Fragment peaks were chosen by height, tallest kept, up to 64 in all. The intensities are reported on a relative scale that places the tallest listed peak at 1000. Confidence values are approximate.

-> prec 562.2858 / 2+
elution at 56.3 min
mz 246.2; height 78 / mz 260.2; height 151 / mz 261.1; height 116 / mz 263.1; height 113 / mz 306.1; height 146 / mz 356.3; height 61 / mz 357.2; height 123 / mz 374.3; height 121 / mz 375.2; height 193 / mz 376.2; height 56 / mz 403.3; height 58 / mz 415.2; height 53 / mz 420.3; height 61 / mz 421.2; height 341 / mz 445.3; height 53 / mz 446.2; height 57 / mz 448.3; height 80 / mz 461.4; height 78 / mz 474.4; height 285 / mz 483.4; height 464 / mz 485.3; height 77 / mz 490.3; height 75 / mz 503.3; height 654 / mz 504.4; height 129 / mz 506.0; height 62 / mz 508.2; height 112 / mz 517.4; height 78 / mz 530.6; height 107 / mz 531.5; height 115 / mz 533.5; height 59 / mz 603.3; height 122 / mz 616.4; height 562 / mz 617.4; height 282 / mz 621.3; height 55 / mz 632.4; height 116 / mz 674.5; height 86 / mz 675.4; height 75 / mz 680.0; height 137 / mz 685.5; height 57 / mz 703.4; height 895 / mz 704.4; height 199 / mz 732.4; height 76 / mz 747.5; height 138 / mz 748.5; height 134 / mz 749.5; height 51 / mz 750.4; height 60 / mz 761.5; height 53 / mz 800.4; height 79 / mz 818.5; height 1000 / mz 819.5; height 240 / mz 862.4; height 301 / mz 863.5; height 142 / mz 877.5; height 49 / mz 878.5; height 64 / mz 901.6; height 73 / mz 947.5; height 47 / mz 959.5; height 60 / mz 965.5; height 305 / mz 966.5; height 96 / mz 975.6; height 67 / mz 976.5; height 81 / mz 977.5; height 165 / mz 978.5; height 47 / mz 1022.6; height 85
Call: TGFDSIEQVK
Posterior probability: 99%
PTMs: none; Formula: C49H78N12O18; Monoisotopic mass: 1122.5557 Da; Precursor mass error: +1.2 ppm; Explained intensity: 71%; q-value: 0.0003; Protein's organism: Mesomycoplasma hyopneumoniae; Neutral mass: 1122.557 Da; Order not shown by the fragments: none
Interpreted peaks: 246.2 = y2, 306.1 = b3, 356.3 = y3-H2O, 357.2 = y3-NH3, 374.3 = y3, 403.3 = b4-H2O, 421.2 = b4, 474.4 = y8-H2O 2+, 483.4 = y8 2+, 485.3 = y4-H2O, 490.3 = b5-H2O, 503.3 = y4, 504.4 = y4 isotope, 508.2 = b5, 603.3 = b6-H2O, 616.4 = y5, 617.4 = y5 isotope, 621.3 = b6, 685.5 = y6-H2O, 703.4 = y6, 704.4 = y6 isotope, 732.4 = b7-H2O, 750.4 = b7, 800.4 = y7-H2O, 818.5 = y7, 819.5 = y7 isotope, 878.5 = b8, 947.5 = y8-H2O, 959.5 = b9-H2O, 965.5 = y8, 966.5 = y8 isotope, 977.5 = b9, 978.5 = b9 isotope, 1022.6 = y9

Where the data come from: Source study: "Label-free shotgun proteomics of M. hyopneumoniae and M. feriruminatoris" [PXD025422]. The study's record names Mesomycoplasma hyopneumoniae 232 and Mycoplasma feriruminatoris. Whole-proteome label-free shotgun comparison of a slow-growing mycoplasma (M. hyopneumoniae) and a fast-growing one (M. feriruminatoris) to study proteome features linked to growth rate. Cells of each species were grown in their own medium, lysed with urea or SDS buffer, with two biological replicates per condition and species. The sample: strain: 232; material: cells; medium: Hayflick medium without glucose with 0.5% sodium pyruvate; time: 48 h growth. The proteins underwent trypsin digestion. Fragmentation was carried out by CID, with LTQ Orbitrap Velos as the instrument. Fragment masses are of low resolution, good to about 0.5 m/z.